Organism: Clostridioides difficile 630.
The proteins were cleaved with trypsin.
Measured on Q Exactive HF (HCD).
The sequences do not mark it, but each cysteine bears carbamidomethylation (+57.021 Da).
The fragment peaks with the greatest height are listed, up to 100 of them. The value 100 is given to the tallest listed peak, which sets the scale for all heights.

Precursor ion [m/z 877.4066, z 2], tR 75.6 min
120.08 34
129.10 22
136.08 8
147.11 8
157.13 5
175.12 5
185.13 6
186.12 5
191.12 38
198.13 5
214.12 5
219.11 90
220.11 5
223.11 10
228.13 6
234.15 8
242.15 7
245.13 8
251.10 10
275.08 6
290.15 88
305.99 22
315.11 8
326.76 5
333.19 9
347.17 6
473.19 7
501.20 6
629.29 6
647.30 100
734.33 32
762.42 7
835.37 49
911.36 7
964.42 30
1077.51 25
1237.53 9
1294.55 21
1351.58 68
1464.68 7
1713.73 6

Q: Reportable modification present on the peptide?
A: No.

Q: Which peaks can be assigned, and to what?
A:
ion	m/z
y1+	147.11
y2+	333.19
y5+	647.30
y6+	734.33
y7+	835.37
y8+	964.42
y9+	1077.51
y10+	1237.53
y11+	1294.55
y12+	1351.58
y13+	1464.68
b2+	219.11
b3+	290.15
y1-H2O+	129.10
a2+	191.12
int. AL-CO	157.13
int. AL	185.13
int. LGG	228.13
int. GGC	275.08
int. PGC	315.11
imm(F)	120.08

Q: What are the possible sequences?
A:
  AFALGGCLETSPGCWK 99%

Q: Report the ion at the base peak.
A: That's y5+ at m/z 647.30, in other words the last 5 residues (PGCWK), charge 1+.

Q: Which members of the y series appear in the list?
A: y1, y2, y5, y6, y7, y8, y9, y10, y11, y12 and y13.

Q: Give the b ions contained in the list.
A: b2 and b3.